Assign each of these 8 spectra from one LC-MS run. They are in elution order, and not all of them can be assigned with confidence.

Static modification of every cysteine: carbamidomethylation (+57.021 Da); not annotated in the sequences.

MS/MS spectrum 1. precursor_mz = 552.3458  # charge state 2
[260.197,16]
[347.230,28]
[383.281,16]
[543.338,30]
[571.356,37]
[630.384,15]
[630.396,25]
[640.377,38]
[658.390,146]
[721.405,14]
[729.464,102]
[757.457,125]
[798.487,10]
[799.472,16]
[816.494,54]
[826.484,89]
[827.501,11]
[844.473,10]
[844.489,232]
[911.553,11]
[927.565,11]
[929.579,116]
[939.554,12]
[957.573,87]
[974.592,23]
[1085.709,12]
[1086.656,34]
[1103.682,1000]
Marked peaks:
y2: 260.197
y3: 347.230
b3: 383.281
precursor-H2O^2: 543.338
b5: 571.356
a6: 630.396
b6-H2O: 640.377
b6: 658.390
y7: 721.405
a7: 729.464
b7: 757.457
a8: 816.494
b8-H2O: 826.484
b8: 844.489
y9-H2O: 929.579
b9-H2O: 939.554
b9: 957.573
precursor: 1103.682
Possible identities:
1. RLITSSVSLK, probability 99%
Theoretical neutral mass: 1102.6710 Da; Intensity explained: 93%; Backbone bonds with an ion: 6 of 9; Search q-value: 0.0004

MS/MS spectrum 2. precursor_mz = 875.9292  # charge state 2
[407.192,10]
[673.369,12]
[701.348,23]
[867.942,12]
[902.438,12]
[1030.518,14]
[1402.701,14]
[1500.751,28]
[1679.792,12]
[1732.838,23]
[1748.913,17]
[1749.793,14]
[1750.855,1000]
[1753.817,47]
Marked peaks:
b4: 407.192
y6: 673.369
y12^2: 701.348
y8: 902.438
y9: 1030.518
y13: 1500.751
precursor: 1750.855
Possible identities:
1. SYVGWQKN(+0.98)NPSNSIR, probability 70%
2. SYVGWQKNN(+0.98)PSNSIR, probability 15%
3. SYVGWQKNNPSN(+0.98)SIR, probability 5%
Localization is not certain.

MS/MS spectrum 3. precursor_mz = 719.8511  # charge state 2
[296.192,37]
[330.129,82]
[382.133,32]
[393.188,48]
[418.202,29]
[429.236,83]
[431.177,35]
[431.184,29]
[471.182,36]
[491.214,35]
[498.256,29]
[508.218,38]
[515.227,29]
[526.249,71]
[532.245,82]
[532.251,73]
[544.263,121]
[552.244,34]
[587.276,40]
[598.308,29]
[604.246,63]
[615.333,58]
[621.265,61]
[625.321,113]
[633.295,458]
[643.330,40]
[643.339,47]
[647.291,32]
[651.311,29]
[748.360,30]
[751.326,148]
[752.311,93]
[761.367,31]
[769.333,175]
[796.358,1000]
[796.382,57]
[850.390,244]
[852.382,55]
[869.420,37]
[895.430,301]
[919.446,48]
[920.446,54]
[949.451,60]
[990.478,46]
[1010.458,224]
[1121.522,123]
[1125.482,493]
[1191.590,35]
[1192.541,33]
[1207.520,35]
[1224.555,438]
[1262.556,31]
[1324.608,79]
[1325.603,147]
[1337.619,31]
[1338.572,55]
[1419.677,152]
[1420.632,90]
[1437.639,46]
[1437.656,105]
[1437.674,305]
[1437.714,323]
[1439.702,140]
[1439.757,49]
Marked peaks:
b3-H2O: 296.192
int. VDD: 330.129
y3: 418.202
b4: 429.236
int. TVDD: 431.177
y4-NH3: 515.227
b5-H2O: 526.249
y4: 532.245
b5: 544.263
a6: 615.333
b6-H2O: 625.321
y5: 633.295
b6: 643.330
y6: 796.358
y7: 895.430
y8: 1010.458
y9: 1125.482
y10-NH3: 1207.520
y10: 1224.555
y11: 1325.603
Possible identities:
1. LTVDDVYTNNQ(+0.98)R, probability 80%
2. LTVDDVYTNN(+0.98)QR, probability 15%
Localization is not certain.

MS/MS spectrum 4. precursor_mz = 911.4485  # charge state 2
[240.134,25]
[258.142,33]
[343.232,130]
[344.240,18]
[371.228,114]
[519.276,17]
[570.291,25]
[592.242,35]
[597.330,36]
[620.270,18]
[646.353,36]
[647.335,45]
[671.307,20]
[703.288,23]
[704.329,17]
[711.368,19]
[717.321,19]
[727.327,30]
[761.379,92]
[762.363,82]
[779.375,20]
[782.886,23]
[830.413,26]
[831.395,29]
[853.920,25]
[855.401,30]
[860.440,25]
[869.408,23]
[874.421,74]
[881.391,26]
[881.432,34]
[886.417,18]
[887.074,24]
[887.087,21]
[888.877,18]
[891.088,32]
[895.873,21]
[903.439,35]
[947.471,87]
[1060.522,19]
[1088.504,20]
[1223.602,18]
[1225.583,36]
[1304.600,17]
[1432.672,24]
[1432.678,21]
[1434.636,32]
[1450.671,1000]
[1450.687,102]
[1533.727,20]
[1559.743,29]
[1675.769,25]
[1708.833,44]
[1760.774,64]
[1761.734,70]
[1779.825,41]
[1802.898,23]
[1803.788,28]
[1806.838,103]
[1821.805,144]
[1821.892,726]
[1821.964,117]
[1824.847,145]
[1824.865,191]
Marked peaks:
b3-H2O: 240.134
b3: 258.142
a4: 343.232
b4: 371.228
y5: 519.276
b6: 597.330
y7: 647.335
b7: 711.368
y14-NH3^2: 717.321
y8: 761.379
y9: 860.440
b8: 874.421
y10: 947.471
b10: 1060.522
y14-H2O: 1432.672
y14: 1450.687
Possible identities:
1. ISGIPENYSVNGAAVN(+0.98)SK selected as M+1, probability 80%
2. ISGIPENYSVN(+0.98)GAAVN(+0.98)SK, probability 10%
3. anything else, probability 10%

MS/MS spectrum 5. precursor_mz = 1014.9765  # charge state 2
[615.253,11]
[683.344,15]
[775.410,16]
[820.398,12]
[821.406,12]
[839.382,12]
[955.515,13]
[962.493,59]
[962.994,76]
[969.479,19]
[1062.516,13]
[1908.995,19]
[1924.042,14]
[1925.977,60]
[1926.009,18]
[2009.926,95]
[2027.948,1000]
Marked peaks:
y5: 683.344
y6: 820.398
y6 isotope: 821.406
y8: 1062.516
precursor: 2027.948
Possible identities:
1. QFMTSEQ(+0.98)LLEHWQGHR selected as M+1, probability 35%
2. Q(+0.98)FMTSEQLLEHWQGHR selected as M+1, probability 25%
3. anything else, probability 40%

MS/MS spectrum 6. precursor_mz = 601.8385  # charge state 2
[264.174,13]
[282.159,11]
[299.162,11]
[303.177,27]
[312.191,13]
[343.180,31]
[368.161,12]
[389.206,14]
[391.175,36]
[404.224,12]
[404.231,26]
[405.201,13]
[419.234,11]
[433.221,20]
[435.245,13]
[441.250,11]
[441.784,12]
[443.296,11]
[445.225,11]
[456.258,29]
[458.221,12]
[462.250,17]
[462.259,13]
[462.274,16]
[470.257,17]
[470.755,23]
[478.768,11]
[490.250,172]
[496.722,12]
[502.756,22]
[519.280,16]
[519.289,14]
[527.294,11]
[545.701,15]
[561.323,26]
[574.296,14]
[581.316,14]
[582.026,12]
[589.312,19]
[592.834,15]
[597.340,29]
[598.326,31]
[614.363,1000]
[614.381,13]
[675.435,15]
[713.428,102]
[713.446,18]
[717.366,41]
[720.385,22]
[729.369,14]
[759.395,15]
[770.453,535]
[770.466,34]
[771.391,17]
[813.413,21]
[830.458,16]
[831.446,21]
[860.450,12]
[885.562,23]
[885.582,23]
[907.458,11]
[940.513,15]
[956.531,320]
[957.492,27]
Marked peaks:
y2: 303.177
int. PIT: 312.191
int. FWG: 391.175
y3: 404.224
b3: 433.221
a4: 462.250
y8-NH3^2: 470.257
y8^2: 478.768
b4: 490.250
b5: 589.312
precursor-H2O^2: 592.834
y5-NH3: 597.340
y5: 614.363
y6: 713.428
y7: 770.453
y8: 956.531
Possible identities:
1. VFWGVPITQR, probability 99%
Theoretical neutral mass: 1201.6608 Da; Intensity explained: 74%; Backbone bonds with an ion: 6 of 9; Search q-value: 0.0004

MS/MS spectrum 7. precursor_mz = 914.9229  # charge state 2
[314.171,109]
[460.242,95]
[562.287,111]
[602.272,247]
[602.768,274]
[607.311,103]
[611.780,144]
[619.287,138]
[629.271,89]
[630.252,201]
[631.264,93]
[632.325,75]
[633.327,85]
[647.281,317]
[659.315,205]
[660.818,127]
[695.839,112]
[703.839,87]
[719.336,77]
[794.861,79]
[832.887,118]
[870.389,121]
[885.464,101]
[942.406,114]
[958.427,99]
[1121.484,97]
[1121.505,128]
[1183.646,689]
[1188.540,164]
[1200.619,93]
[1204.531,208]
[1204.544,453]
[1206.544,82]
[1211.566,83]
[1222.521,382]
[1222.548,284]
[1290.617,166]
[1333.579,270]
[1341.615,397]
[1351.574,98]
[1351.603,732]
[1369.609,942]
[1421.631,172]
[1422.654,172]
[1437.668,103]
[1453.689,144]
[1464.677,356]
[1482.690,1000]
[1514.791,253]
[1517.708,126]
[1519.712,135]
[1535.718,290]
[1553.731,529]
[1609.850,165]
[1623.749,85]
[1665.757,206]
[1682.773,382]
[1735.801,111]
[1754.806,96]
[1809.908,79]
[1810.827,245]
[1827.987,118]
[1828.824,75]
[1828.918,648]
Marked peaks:
int. LAE: 314.171
y5: 460.242
b10-H2O^2: 602.768
y6: 607.311
b10^2: 611.780
b14-H2O^2: 832.887
b8: 958.427
b9: 1121.484
b10-H2O: 1204.531
b10: 1222.548
a11: 1341.615
b11-H2O: 1351.603
b11: 1369.609
b12-H2O: 1464.677
b12: 1482.690
b13-H2O: 1535.718
b13: 1553.731
b14: 1682.773
b15-H2O: 1735.801
Possible identities:
1. YVDLHNESYTFLAEAG, probability 99%
Theoretical neutral mass: 1827.8315 Da; Intensity explained: 45%; Backbone bonds with an ion: 7 of 15; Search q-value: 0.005

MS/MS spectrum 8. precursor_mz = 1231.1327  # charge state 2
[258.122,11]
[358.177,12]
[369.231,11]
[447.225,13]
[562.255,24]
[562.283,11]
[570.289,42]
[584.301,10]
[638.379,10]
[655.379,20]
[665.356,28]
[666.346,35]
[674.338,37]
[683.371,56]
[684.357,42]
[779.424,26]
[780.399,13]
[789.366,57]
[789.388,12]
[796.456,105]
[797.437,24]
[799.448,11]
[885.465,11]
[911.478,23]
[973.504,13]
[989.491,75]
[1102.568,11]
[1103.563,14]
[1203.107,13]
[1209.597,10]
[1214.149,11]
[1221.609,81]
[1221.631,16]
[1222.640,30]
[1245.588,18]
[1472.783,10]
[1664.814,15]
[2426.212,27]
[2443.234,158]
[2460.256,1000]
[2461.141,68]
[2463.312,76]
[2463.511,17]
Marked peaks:
b5: 570.289
a6: 655.379
b6-H2O: 665.356
b6-NH3: 666.346
y6: 674.338
b6: 683.371
b7-NH3: 779.424
y7: 789.366
b7: 796.456
b8: 911.478
y9: 989.491
y10: 1102.568
y10 isotope: 1103.563
b13: 1472.783
Possible identities:
1. LNVNELIN(+0.98)GN(+0.98)YLISLDLDNGQK, probability 60%
2. LNVNELINGN(+0.98)YLISLDLDNGQK selected as M+1, probability 15%
3. anything else, probability 25%

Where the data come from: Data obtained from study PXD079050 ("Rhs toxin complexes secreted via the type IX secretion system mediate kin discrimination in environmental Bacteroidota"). The sample comes from Chryseobacterium nematophagum. Conditions of this sample: material: culture supernatant (secreted proteins); genotype: wild type; time: overnight culture; extract: TCA precipitation. The digestion used trypsin. Which instrument? timsTOF HT.